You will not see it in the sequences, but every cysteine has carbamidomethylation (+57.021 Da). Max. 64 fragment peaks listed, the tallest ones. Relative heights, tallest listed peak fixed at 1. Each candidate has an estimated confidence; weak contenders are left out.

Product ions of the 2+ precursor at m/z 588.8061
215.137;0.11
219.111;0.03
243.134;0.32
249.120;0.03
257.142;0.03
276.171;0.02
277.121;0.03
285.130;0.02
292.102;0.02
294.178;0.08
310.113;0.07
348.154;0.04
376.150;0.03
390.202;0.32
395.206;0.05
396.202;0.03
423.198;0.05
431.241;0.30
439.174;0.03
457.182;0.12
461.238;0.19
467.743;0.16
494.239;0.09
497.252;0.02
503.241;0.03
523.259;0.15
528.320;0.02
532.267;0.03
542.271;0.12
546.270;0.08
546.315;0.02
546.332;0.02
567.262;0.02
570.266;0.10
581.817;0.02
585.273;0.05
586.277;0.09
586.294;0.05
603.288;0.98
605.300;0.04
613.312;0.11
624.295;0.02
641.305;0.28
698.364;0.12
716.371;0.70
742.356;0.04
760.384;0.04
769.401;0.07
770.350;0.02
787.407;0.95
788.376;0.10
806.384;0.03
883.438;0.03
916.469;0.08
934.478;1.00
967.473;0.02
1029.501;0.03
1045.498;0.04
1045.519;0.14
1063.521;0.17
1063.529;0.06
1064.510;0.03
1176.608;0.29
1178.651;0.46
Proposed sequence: LEFAIGDHFK
Conf.: very strong
Mods: none; Formula: C56H81N13O15; Protein match: 5-hydroxyisourate hydrolase (CC_2620, Q9A545); Position in protein: 61-70; Taxon: Caulobacter vibrioides; Neutral mass: 1175.598 Da
Ion assignments:
215.137;0.11 a2
219.111;0.03 FA internal
243.134;0.32 b2
249.120;0.03 none
257.142;0.03 none
276.171;0.02 y2-18
277.121;0.03 none
285.130;0.02 none
292.102;0.02 none
294.178;0.08 y2
310.113;0.07 GDH internal
348.154;0.04 EFA internal
376.150;0.03 none
390.202;0.32 b3
395.206;0.05 none
396.202;0.03 none
423.198;0.05 IGDH internal
431.241;0.30 y3
439.174;0.03 none
457.182;0.12 GDHF internal
461.238;0.19 b4
467.743;0.16 y8^2+
494.239;0.09 none
497.252;0.02 none
503.241;0.03 none
523.259;0.15 y9-18^2+
528.320;0.02 none
532.267;0.03 y9^2+
542.271;0.12 none
546.270;0.08 y4
546.315;0.02 none
546.332;0.02 none
567.262;0.02 none
570.266;0.10 none
581.817;0.02 none
585.273;0.05 y5-18
586.277;0.09 none
586.294;0.05 none
603.288;0.98 y5
605.300;0.04 none
613.312;0.11 none
624.295;0.02 none
641.305;0.28 none
698.364;0.12 y6-18
716.371;0.70 y6
742.356;0.04 none
760.384;0.04 none
769.401;0.07 y7-18
770.350;0.02 none
787.407;0.95 y7
788.376;0.10 none
806.384;0.03 none
883.438;0.03 b8
916.469;0.08 y8-18
934.478;1.00 y8
967.473;0.02 none
1029.501;0.03 none
1045.498;0.04 none
1045.519;0.14 y9-18
1063.521;0.17 y9
1063.529;0.06 none
1064.510;0.03 none
1176.608;0.29 precursor
1178.651;0.46 none

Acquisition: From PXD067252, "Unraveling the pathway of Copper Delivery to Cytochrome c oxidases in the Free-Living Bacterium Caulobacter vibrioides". Species: Caulobacter vibrioides NA1000. The enzyme used for digestion was trypsin. These spectra were measured on timsTOF Pro.